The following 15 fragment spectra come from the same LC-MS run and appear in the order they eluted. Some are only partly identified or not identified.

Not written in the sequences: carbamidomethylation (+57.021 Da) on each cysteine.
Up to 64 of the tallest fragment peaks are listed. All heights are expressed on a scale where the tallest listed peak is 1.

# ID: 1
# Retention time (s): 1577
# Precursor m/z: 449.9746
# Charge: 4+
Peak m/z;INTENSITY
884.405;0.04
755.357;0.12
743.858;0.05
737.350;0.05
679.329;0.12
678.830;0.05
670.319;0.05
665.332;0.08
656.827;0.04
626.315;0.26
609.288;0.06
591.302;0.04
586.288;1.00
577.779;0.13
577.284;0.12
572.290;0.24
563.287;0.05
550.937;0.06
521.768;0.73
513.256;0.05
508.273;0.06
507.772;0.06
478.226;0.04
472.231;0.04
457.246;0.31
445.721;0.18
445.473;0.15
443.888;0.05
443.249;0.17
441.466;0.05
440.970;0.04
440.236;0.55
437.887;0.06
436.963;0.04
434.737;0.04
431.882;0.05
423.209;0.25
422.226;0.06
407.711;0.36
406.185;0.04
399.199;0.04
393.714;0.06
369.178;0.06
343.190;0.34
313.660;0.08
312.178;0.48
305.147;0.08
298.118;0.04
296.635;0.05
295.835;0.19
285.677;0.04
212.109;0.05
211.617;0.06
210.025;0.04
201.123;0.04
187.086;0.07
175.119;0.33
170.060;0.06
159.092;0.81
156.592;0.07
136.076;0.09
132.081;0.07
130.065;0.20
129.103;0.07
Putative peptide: RRKEDEVEEWQHR - 0.99
Monoisotopic mass: 1795.8714 Da
Intensity explained: 75%
Ion assignments: {"y2++": 156.592, "immonium W": 159.092, "y1+": 175.119, "y3-NH3++": 212.109, "b4++": 285.677, "y4-NH3++": 305.147, "y2+": 312.178, "y4++": 313.660, "b5++": 343.190, "y5-H2O++": 369.178, "b6-NH3++": 399.199, "b6++": 407.711, "y3-H2O+": 422.226, "y3-NH3+": 423.209, "y3+": 440.236, "precursor-H2O++++": 445.473, "precursor-NH3++++": 445.721, "b7++": 457.246, "b8-NH3++": 513.256, "b8++": 521.768, "b9-H2O++": 577.284, "b9-NH3++": 577.779, "b9++": 586.288, "y4-NH3+": 609.288, "y4+": 626.315, "b10-H2O++": 670.319, "b10++": 679.329, "y5-H2O+": 737.350, "y5+": 755.357, "y6+": 884.405}

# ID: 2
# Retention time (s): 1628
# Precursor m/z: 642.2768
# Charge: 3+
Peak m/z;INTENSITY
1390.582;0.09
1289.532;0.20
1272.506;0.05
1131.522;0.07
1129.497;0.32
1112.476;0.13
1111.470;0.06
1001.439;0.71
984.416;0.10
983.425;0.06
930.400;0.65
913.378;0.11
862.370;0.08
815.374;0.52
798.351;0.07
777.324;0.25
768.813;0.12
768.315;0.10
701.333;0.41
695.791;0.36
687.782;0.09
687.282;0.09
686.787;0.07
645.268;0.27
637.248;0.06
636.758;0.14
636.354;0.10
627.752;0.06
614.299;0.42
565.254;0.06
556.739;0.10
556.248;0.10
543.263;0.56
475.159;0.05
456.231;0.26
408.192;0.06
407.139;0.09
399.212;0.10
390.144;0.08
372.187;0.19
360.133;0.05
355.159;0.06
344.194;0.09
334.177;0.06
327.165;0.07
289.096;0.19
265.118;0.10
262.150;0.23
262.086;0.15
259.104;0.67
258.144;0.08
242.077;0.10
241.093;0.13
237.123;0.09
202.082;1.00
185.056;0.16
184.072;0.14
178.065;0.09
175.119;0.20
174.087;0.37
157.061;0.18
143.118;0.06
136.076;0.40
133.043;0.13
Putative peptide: NSGLYTCQAN(+0.98)NSASGHSR - 0.99
Monoisotopic mass: 1923.8130 Da
Intensity explained: 93%
Ion assignments: {"immonium C(cam)": 133.043, "immonium Y": 136.076, "a2+": 174.087, "y1+": 175.119, "b2-H2O+": 184.072, "b2-NH3+": 185.056, "b2+": 202.082, "internal-YT-CO": 237.123, "b3-H2O+": 241.093, "b3-NH3+": 242.077, "internal-SGL": 258.144, "b3+": 259.104, "internal-TC": 262.086, "y2+": 262.150, "internal-YT": 265.118, "internal-CQ": 289.096, "internal-GLY": 334.177, "a4+": 344.194, "b4-NH3+": 355.159, "internal-CQA": 360.133, "b4+": 372.187, "internal-TCQ": 390.144, "y3+": 399.212, "y8++": 408.192, "y4+": 456.231, "internal-CQAN(+0.98)": 475.159, "y5+": 543.263, "y11-H2O++": 556.248, "y11-NH3++": 556.739, "y11++": 565.254, "y6+": 614.299, "y12-NH3++": 636.758, "y12++": 645.268, "y13-H2O++": 686.787, "y13-NH3++": 687.282, "y13-NH3++ isotope": 687.782, "y13++": 695.791, "y7+": 701.333, "y14-H2O++": 768.315, "y14-NH3++": 768.813, "y14++": 777.324, "y8-NH3+": 798.351, "y8+": 815.374, "y16++": 862.370, "y9-NH3+": 913.378, "y9+": 930.400, "y10-H2O+": 983.425, "y10-NH3+": 984.416, "y10+": 1001.439, "y11-NH3+": 1112.476, "y11+": 1129.497, "y12-NH3+": 1272.506, "y12+": 1289.532, "y13+": 1390.582}

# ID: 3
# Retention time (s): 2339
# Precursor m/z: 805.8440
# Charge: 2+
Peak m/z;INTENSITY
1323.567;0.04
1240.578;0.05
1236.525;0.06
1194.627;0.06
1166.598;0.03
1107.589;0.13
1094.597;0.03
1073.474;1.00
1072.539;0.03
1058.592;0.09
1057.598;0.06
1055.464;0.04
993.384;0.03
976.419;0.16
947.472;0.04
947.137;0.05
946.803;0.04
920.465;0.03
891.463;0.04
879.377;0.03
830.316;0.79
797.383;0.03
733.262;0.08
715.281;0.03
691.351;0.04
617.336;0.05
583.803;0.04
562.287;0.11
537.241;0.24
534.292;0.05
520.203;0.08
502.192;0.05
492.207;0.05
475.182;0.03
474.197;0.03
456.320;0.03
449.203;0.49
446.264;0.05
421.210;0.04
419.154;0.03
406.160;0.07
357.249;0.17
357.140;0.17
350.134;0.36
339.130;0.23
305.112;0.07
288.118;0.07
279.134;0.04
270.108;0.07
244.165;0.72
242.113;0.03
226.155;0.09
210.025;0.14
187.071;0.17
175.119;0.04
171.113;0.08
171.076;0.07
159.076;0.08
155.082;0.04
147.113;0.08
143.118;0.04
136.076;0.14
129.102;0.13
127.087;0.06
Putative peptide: N(+0.98)ATSYPPMCTQDPK - 0.99
Monoisotopic mass: 1609.6752 Da
Intensity explained: 51%
Ion assignments: {"y1-H2O+": 129.102, "immonium Y": 136.076, "y1+": 147.113, "a2+": 159.076, "b2+": 187.071, "y2-H2O+": 226.155, "y2+": 244.165, "b3-H2O+": 270.108, "b3+": 288.118, "b4-H2O+": 357.140, "internal-TSYP": 449.203, "b5-H2O+": 520.203, "y9++": 537.241, "internal-PMCTQD": 733.262, "y7+": 879.377, "y8+": 976.419, "y9-H2O+": 1055.464, "y9+": 1073.474, "y11+": 1323.567}

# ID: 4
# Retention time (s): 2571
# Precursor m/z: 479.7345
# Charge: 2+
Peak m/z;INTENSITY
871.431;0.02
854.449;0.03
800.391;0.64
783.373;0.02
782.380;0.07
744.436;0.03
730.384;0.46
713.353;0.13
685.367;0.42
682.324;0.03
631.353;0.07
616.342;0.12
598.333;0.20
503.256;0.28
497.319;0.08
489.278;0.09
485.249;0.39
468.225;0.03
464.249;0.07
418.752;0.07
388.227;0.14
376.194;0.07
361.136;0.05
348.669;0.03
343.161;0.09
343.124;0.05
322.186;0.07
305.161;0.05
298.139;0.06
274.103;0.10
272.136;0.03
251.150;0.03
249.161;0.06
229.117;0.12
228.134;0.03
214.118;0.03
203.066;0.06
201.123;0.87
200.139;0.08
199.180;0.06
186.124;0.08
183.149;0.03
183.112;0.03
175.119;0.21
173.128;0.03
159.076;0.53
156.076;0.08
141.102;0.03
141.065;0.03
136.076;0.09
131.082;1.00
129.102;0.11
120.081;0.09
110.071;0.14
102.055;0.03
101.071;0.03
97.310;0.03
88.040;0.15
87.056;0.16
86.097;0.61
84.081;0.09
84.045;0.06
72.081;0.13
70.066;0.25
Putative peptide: (+43.01)-DDSIPVNR - 0.35; else another sequence or form - 0.65
Ion assignments: {"immonium P": 70.066, "immonium V": 72.081, "immonium L/I": 86.097, "immonium N": 87.056, "immonium D": 88.040, "y1+": 175.119, "y2-NH3+": 272.136, "y3+": 388.227}

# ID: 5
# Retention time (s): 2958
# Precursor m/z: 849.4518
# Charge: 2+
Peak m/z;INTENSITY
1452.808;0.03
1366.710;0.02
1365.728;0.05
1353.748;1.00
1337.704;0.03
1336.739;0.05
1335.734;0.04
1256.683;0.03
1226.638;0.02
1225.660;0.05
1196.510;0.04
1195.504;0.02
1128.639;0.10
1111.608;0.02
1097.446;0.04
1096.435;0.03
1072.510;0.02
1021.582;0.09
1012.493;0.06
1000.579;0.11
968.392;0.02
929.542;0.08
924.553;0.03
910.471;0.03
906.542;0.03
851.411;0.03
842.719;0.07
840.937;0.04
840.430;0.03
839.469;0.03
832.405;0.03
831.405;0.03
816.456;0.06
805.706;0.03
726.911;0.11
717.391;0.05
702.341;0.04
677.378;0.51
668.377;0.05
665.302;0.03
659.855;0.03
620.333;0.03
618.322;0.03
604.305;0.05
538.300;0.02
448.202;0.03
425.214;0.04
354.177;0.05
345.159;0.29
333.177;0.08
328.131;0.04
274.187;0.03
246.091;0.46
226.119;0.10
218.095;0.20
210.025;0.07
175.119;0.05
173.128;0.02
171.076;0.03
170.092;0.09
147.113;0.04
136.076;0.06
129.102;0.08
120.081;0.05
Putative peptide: NMVPQQALVIRN(+0.98)GEK - 0.99
Monoisotopic mass: 1696.8930 Da
Intensity explained: 74%
Ion assignments: {"y1-H2O+": 129.102, "y1+": 147.113, "a2+": 218.095, "internal-PQ": 226.119, "b2+": 246.091, "b3-NH3+": 328.131, "y3+": 333.177, "b3+": 345.159, "internal-PQQ": 354.177, "internal-PQQA": 425.214, "y4+": 448.202, "internal-PQQAL": 538.300, "y5+": 604.305, "y11-NH3++": 620.333, "y12-H2O++": 668.377, "y12++": 677.378, "y6+": 717.391, "y13++": 726.911, "y7+": 816.456, "precursor-NH3++": 840.937, "y8+": 929.542, "y9+": 1000.579, "y10-NH3+": 1111.608, "y10+": 1128.639, "y12-H2O+": 1335.734, "y12-H2O+ isotope": 1336.739, "y12+": 1353.748, "b12+": 1365.728, "y13+": 1452.808}

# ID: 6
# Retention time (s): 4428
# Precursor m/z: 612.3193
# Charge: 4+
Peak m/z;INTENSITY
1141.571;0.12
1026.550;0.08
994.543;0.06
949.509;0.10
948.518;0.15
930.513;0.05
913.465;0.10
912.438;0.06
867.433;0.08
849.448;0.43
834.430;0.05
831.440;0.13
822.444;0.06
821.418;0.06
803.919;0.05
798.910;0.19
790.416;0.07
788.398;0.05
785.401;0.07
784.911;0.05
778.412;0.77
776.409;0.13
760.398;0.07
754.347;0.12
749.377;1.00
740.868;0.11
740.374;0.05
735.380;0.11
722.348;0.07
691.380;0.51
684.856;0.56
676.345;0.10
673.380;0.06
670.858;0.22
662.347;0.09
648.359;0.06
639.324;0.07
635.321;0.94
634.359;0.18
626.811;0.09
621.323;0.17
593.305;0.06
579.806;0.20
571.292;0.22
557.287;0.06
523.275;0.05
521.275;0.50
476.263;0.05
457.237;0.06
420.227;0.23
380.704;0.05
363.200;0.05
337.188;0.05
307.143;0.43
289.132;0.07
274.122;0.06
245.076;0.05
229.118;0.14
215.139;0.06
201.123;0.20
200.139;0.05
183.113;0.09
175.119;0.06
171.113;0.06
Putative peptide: KAYWQVHLDQVEVASGLTLCK with an M+1 precursor - 0.90
Monoisotopic mass: 2444.2522 Da
Intensity explained: 81%
Ion assignments: {"internal-VA": 171.113, "b2-NH3+": 183.113, "b2+": 200.139, "internal-LD-CO": 201.123, "internal-LT": 215.139, "internal-LD": 229.118, "internal-LC": 274.122, "y2-H2O+": 289.132, "y2+": 307.143, "y6-H2O++": 337.188, "b3+": 363.200, "y7-H2O++": 380.704, "y3+": 420.227, "b7++": 457.237, "y4+": 521.275, "y15+++": 557.287, "b9++": 571.292, "y11-H2O++": 579.806, "b10-NH3++": 626.811, "y5+": 634.359, "b10++": 635.321, "b11-NH3++": 676.345, "b11++": 684.856, "y6+": 691.380, "b12-H2O++": 740.374, "b12-NH3++": 740.868, "b12++": 749.377, "y7-H2O+": 760.398, "b6+": 776.409, "y7+": 778.412, "b13++": 798.910, "y8-H2O+": 831.440, "b14++": 834.430, "y8+": 849.448, "b7+": 913.465, "y9-H2O+": 930.513, "y9+": 948.518, "b8+": 1026.550, "b9+": 1141.571}

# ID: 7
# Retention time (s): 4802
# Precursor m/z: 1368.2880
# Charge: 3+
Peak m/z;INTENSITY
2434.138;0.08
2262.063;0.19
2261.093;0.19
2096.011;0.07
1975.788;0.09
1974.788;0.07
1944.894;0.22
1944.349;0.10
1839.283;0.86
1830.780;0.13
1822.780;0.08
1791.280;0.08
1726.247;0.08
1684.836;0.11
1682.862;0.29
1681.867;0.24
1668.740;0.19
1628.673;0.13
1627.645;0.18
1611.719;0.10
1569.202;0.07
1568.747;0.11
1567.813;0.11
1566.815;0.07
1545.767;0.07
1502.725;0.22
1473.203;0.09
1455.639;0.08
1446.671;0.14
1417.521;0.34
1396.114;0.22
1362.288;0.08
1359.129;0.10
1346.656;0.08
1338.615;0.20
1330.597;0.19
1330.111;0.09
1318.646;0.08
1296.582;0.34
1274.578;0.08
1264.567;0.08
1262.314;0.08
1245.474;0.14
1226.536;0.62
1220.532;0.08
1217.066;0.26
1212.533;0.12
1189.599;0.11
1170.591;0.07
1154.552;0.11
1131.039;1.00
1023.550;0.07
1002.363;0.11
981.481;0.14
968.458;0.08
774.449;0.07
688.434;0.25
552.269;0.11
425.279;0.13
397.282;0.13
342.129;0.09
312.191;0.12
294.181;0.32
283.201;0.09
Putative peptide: LTPLPEDNSMNVDQDGDPSDRMEVQEQEEDISSLIR with an M+1 precursor - 0.90
Monoisotopic mass: 4100.8427 Da
Intensity explained: 53%
Ion assignments: {"b3-H2O+": 294.181, "b3+": 312.191, "internal-PED": 342.129, "a4+": 397.282, "b4+": 425.279, "internal-PLPED": 552.269, "y6+": 688.434, "y16++": 981.481, "y19++": 1131.039, "y10+": 1189.599, "b11+": 1212.533, "y21++": 1217.066, "y22++": 1274.578, "y34+++": 1296.582, "y11+": 1318.646, "y23-NH3++": 1330.111, "y23++": 1338.615, "precursor-NH3+++": 1362.288, "y24++": 1396.114, "y13+": 1545.767, "y28++": 1611.719, "y29++": 1668.740, "y30++": 1726.247, "y32-NH3++": 1830.780, "y32++": 1839.283, "y34++": 1944.349, "y19+": 2261.093}

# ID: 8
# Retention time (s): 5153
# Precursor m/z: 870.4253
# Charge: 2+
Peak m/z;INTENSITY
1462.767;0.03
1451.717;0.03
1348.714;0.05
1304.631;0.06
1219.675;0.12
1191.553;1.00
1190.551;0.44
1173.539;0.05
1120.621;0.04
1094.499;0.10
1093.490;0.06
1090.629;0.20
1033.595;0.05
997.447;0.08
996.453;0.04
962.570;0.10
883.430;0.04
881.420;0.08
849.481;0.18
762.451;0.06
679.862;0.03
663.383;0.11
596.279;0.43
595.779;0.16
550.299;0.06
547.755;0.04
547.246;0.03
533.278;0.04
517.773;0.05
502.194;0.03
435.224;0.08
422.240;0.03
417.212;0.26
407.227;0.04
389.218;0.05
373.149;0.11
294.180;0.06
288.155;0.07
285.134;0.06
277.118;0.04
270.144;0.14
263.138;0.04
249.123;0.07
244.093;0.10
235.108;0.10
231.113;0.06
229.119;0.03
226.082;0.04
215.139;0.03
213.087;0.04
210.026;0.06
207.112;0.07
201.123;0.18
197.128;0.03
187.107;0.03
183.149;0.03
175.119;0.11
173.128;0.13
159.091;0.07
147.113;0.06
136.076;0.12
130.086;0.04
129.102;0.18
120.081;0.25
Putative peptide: EFNEEGALSVLQQFK with an M+1 precursor - 0.70; else EFN(+0.98)EEGALSVLQQFK - 0.20
The 1 Da shift has two readings: isotope or deamidation.
Ion assignments, assuming the first: {"immonium F": 120.081, "y1-H2O+": 129.102, "y1-NH3+": 130.086, "y1+": 147.113, "a2+": 249.123, "b2+": 277.118, "y2+": 294.180, "b3-H2O+": 373.149, "y3+": 422.240, "b4-H2O+": 502.194, "y4-NH3+": 533.278, "y4+": 550.299, "y5+": 663.383, "y6+": 762.451, "y7+": 849.481, "y8+": 962.570, "y9+": 1033.595, "y10+": 1090.629, "y11+": 1219.675, "y12+": 1348.714, "y13+": 1462.767}

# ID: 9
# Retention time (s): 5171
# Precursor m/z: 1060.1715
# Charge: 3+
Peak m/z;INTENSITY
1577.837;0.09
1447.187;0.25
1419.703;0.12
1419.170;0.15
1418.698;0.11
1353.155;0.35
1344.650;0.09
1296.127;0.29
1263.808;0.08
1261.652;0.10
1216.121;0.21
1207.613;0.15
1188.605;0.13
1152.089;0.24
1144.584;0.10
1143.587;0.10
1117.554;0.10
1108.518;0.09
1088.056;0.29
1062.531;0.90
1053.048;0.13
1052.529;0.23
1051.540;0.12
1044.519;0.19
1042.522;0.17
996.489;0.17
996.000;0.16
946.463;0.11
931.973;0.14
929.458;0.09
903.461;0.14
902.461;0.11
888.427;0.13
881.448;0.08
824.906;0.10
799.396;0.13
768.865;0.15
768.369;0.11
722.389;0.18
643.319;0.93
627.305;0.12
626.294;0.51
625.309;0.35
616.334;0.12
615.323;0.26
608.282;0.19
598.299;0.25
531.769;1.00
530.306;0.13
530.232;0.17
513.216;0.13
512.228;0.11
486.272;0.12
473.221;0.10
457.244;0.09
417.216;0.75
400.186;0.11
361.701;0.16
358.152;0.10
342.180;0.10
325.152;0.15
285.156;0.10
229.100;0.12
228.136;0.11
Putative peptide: GNLGMNCQQALQTLIQETDPGADYRIDR with an M+1 precursor - 0.90
Monoisotopic mass: 3176.4979 Da
Intensity explained: 47%
Ion assignments: {"internal-NL": 228.136, "b3+": 285.156, "b4-NH3+": 325.152, "b4+": 342.180, "y5++": 361.701, "b5+": 473.221, "y9++": 531.769, "y5+": 722.389, "y13++": 768.369, "y13++ isotope": 768.865, "y14++": 824.906, "y15++": 881.448, "y16++": 931.973, "y17++": 996.000, "y9-H2O+": 1044.519, "y18++": 1052.529, "y9+": 1062.531, "y19++": 1088.056, "y20-NH3++": 1143.587, "y20++": 1152.089, "y21-NH3++": 1207.613, "y21++": 1216.121, "y22++": 1296.127, "y23-NH3++": 1344.650, "y23++": 1353.155, "y24++": 1418.698, "y25++": 1447.187}

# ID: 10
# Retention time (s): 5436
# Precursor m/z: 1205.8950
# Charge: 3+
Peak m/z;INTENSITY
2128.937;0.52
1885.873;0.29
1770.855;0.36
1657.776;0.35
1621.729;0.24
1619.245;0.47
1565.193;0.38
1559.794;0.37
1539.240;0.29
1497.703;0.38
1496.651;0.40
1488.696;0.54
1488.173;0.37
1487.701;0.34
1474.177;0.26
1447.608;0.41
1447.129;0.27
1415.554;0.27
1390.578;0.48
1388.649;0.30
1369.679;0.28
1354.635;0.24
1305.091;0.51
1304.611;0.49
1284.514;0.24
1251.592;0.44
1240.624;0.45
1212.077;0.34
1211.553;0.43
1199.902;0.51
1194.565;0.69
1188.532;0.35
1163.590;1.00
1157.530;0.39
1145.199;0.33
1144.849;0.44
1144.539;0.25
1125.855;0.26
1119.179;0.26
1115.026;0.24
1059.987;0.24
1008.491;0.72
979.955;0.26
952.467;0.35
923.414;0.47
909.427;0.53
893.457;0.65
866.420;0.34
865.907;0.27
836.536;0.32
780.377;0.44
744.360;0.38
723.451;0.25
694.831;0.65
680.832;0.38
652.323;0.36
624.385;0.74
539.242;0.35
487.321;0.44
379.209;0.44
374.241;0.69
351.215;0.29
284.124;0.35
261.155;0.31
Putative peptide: ALGHCLQEVWGHVGADDLCQECEDIVHILNK - 0.99
Monoisotopic mass: 3614.6705 Da
Intensity explained: 67%
Ion assignments: {"y2+": 261.155, "a4+": 351.215, "y3+": 374.241, "b4+": 379.209, "y4+": 487.321, "b5+": 539.242, "y5+": 624.385, "b6+": 652.323, "b12++": 694.831, "y6+": 723.451, "b13++": 744.360, "b7+": 780.377, "y7+": 836.536, "b16++": 865.907, "b8+": 909.427, "b17++": 923.414, "b18++": 979.955, "b9+": 1008.491, "b19++": 1059.987, "b21++": 1188.532, "b10+": 1194.565, "precursor-H2O+++": 1199.902, "y21++": 1211.553, "y10+": 1240.624, "b11+": 1251.592, "y22++": 1304.611, "y11+": 1369.679, "b12+": 1388.649, "b24++": 1390.578, "b25++": 1447.129, "y25-NH3++": 1474.177, "b13+": 1487.701, "b13+ isotope": 1488.696, "b26++": 1496.651, "y26++": 1539.240, "b27++": 1565.193, "y27++": 1619.245, "b28++": 1621.729, "y13+": 1657.776, "y14+": 1770.855, "y15+": 1885.873, "y18+": 2128.937}

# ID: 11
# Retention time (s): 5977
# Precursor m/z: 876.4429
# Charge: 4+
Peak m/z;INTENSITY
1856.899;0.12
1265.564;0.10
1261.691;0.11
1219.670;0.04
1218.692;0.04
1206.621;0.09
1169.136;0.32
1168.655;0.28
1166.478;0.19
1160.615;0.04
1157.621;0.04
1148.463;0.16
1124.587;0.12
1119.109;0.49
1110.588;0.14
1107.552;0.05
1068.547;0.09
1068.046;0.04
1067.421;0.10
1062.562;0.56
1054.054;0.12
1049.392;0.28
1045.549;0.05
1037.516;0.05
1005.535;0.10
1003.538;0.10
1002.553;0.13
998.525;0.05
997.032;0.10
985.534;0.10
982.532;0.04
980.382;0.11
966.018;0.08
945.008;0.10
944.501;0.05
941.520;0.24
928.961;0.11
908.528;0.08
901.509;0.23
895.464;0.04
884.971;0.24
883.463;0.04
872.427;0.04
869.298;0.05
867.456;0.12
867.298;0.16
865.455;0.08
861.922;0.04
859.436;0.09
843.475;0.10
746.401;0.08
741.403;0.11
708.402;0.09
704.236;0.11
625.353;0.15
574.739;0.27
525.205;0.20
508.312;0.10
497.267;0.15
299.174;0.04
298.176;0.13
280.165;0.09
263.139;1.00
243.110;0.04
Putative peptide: MPCAEDYLSVVLNQLCVLHEKTPVSDRVTK with an M+1 precursor - 0.90
Monoisotopic mass: 3500.7466 Da
Intensity explained: 50%
Ion assignments: {"internal-NQ": 243.110, "internal-TPV-H2O": 280.165, "internal-TPV": 298.176, "b6+": 704.236, "y19+++": 746.401, "b7+": 867.298, "y15++": 884.971, "y8+": 901.509, "y16++": 941.520, "b8+": 980.382, "y9-NH3+": 985.534, "y17-NH3++": 997.032, "y9+": 1002.553, "y17++": 1005.535, "b9-H2O+": 1049.392, "y18-NH3++": 1054.054, "y18++": 1062.562, "b9+": 1067.421, "y19-NH3++": 1110.588, "y19++": 1119.109, "b10-H2O+": 1148.463, "b10+": 1166.478, "y20++": 1168.655, "y22++": 1261.691, "b11+": 1265.564}

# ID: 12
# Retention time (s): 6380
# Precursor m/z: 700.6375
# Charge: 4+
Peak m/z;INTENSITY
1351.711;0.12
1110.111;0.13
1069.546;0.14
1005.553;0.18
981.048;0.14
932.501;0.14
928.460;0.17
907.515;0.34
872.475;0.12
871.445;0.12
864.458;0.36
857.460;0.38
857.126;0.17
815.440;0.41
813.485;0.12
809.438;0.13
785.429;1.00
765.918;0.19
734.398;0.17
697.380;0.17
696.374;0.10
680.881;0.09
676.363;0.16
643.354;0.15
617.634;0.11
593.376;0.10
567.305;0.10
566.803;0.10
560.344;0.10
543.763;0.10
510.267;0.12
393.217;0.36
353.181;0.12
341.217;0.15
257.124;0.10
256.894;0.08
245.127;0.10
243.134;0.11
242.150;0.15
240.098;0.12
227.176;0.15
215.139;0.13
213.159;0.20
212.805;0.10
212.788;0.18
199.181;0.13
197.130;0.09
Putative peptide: VIQQLEGAFALVFKSVHFPGQAVGTR - 0.90
Monoisotopic mass: 2798.5232 Da
Intensity explained: 41%
Ion assignments: {"b2+": 213.159, "internal-GQA": 257.124, "b3+": 341.217, "y8++": 393.217, "internal-PGQAVG": 510.267, "precursor-NH3++++": 696.374, "y14++": 765.918, "y8+": 785.429, "y15++": 815.440, "y17++": 907.515, "y9+": 932.501, "y18++": 981.048, "y10+": 1069.546}

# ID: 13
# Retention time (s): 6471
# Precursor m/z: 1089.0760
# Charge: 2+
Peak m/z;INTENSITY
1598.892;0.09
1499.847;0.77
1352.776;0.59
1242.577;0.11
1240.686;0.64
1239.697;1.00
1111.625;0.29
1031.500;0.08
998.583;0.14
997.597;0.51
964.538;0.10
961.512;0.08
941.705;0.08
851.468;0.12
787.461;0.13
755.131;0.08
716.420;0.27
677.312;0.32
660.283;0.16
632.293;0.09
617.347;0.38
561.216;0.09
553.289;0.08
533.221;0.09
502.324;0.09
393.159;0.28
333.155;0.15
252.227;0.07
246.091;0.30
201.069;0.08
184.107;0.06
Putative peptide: MNFANVFIGANPLAVDLLEK with an M+1 precursor - 0.90
Monoisotopic mass: 2175.1398 Da
Intensity explained: 72%
Ion assignments: {"b2+": 246.091, "internal-NFA": 333.155, "b3+": 393.159, "y4+": 502.324, "b5-NH3+": 561.216, "y5+": 617.347, "b6-NH3+": 660.283, "b6+": 677.312, "y6+": 716.420, "y7+": 787.461, "y9+": 997.597, "y10+": 1111.625, "y12+": 1239.697, "y13+": 1352.776, "y14+": 1499.847}

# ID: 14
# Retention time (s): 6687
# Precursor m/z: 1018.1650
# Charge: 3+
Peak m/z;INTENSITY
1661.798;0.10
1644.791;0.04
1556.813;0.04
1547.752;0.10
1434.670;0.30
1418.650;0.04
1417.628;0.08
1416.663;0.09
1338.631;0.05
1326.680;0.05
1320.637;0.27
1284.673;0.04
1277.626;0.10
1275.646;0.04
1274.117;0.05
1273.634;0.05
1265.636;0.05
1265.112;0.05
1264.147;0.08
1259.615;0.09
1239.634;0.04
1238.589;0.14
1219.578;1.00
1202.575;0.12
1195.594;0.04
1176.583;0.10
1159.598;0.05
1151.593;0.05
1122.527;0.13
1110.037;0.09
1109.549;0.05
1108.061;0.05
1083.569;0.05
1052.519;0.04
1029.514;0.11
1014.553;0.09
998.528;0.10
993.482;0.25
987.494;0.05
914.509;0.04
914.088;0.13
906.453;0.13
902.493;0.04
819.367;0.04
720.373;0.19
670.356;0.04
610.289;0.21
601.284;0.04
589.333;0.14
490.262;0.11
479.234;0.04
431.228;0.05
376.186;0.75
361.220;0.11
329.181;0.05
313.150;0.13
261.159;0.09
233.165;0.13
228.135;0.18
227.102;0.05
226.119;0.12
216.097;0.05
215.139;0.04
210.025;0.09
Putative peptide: FLDMPQSPLFTLNLNTPESWMVESVR with an M+1 precursor - 0.60; else FLDMPQSPLFTLN(+0.98)LNTPESWMVESVR - 0.30
The 1 Da shift has two readings: isotope or deamidation.
Ion assignments, assuming the first: {"internal-TL": 215.139, "internal-QS": 216.097, "internal-PQ": 226.119, "internal-PE": 227.102, "internal-LN": 228.135, "a2+": 233.165, "b2+": 261.159, "internal-PQS": 313.150, "internal-TLN": 329.181, "y3+": 361.220, "b3+": 376.186, "y4+": 490.262, "y5+": 589.333, "y10-H2O++": 601.284, "y10++": 610.289, "internal-PQSPLF": 670.356, "y6+": 720.373, "b7+": 819.367, "y7+": 906.453, "y8+": 993.482, "b9+": 1029.514, "y19-H2O++": 1108.061, "y9+": 1122.527, "y20-H2O++": 1151.593, "b10+": 1176.583, "y10+": 1219.578, "b11-H2O+": 1259.615, "y22-H2O++": 1264.147, "b11+": 1277.626, "y11+": 1320.637, "y12-H2O+": 1416.663, "y12-NH3+": 1417.628, "y12+": 1434.670, "y13+": 1547.752, "y14+": 1661.798}

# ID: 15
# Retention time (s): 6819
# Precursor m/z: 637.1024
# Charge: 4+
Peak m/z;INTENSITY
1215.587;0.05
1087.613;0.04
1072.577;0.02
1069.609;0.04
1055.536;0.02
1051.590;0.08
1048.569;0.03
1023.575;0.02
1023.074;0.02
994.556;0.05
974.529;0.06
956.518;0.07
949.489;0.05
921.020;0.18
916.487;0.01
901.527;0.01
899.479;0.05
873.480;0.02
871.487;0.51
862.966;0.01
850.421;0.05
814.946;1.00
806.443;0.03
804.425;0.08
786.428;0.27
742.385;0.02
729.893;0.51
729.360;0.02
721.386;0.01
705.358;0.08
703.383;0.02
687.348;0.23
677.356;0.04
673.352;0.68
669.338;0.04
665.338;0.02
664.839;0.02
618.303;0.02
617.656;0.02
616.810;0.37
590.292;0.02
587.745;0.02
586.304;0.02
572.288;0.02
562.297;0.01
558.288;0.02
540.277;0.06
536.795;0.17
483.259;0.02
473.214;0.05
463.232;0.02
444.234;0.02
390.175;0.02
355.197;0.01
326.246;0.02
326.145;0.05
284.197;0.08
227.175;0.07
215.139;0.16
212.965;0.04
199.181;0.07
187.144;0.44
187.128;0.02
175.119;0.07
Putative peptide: TLTGAGGFVLGLIICGVGIFMHRR - 0.99
Monoisotopic mass: 2544.3821 Da
Intensity explained: 88%
Ion assignments: {"y1+": 175.119, "a2+": 187.144, "internal-LI-CO": 199.181, "b2+": 215.139, "internal-LI": 227.175, "internal-LGL": 284.197, "b4-H2O+": 355.197, "b6-H2O+": 483.259, "y9++": 536.795, "b7-H2O+": 540.277, "b7+": 558.288, "y10++": 616.810, "y11-NH3++": 664.839, "y11-NH3++ isotope": 665.338, "y11++": 673.352, "a8+": 677.356, "b8-H2O+": 687.348, "b8+": 705.358, "y12-NH3++": 721.386, "y5-NH3+": 729.360, "y12++": 729.893, "y13++": 786.428, "b9+": 804.425, "y14++": 814.946, "y15++": 871.487, "y7+": 916.487, "y16++": 921.020, "b11-H2O+": 956.518, "b11+": 974.529, "y17++": 994.556, "y18++": 1023.074, "y18++ isotope": 1023.575, "b12-H2O+": 1069.609, "y9+": 1072.577, "b12+": 1087.613, "y10-NH3+": 1215.587}

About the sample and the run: The material is from Homo sapiens. Sample conditions: material: lung tissue; clinical group: lung adenocarcinoma tumor; method: nanoLC-MS/MS, Q Exactive Plus, data-dependent, label-free. Protease used: trypsin. Fragmentation used: HCD.